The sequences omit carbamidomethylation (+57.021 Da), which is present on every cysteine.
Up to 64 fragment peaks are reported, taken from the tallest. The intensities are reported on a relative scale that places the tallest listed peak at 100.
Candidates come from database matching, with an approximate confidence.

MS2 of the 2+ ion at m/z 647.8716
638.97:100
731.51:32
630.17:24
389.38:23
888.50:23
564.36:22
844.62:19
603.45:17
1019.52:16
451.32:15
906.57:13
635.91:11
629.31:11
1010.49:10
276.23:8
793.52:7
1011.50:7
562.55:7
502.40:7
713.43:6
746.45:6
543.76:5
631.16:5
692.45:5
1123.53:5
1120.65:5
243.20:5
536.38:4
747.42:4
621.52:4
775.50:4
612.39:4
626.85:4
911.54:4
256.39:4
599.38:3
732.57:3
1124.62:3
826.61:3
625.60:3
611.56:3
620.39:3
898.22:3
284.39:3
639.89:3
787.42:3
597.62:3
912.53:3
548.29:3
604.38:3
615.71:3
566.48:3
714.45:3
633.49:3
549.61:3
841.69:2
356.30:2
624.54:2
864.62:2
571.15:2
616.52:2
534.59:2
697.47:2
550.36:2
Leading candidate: [Gln->pyro-Glu]-QPLEIQTLLTR
Confidence in the match: 0.99
Other possibilities: nothing close
Formula: C58H99N15O18
Theoretical neutral mass: 1293.7293 Da
Share of listed intensity explained: 64%
Bonds covered: 7 of 10
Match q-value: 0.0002
Precursor neutral mass: 1293.729 Da
Residues whose order the peaks leave open: Q1-E4
Annotated peaks:
* 276.23 = y2
* 389.38 = y3
* 451.32 = b4
* 502.40 = y4
* 536.38 = a5
* 564.36 = b5
* 603.45 = y5
* 604.38 = y5 isotope
* 638.97 = p-H2O²⁺
* 692.45 = b6
* 713.43 = y6-H2O
* 731.51 = y6
* 732.57 = y6 isotope
* 775.50 = b7-H2O
* 793.52 = b7
* 826.61 = y7-H2O
* 844.62 = y7
* 888.50 = b8-H2O
* 906.57 = b8
* 1019.52 = b9
* 1120.65 = b10

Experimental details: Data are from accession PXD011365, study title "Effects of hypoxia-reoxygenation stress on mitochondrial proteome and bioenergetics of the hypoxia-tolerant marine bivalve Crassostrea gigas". Species of origin: Magallana gigas. The sample: material: gill mitochondria; extract: phosphoprotein-enriched mitochondrial proteins. Digestion of the proteins employed trypsin. The method of fragmentation was CID. The fragment scans are low resolution (about ±0.5 m/z).